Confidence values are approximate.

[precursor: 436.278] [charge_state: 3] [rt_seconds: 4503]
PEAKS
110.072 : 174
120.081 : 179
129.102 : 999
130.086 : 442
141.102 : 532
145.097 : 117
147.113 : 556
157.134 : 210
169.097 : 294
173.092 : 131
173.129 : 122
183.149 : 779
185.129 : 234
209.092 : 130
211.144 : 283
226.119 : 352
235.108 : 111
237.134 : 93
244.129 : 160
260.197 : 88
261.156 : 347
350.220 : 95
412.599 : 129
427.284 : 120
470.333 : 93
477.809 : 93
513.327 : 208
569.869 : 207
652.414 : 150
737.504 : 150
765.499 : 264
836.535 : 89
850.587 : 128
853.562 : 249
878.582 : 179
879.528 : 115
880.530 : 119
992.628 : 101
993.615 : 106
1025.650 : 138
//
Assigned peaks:
147.113 y1 +K
261.156 y2 +N
853.562 y7
427.284 y7²⁺
477.809 y8²⁺ +T
1025.650 y9 +A
513.327 y9²⁺
569.869 y10²⁺ +L
412.599 y11³⁺ +P
169.097 b2 +AP
129.102 y1-H2O
130.086 y1-NH3
244.129 y2-NH3
836.535 y7-NH3
141.102 a2
Potential peptides:
* APLATPRLLINK 99%
Modified residues: none; Chemical formula: C60H107N17O15; Theoretical neutral mass: 1305.8133 Da; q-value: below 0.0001; Protein's organism: Mus musculus; Measured neutral mass: 1305.812 Da

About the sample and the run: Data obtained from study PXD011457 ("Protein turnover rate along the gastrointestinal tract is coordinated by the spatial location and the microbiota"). The biological material was derived from Mus musculus. Sample conditions: fraction: SAX fraction pH 11. Proteolytic enzyme: trypsin. Peptide fragmentation: HCD.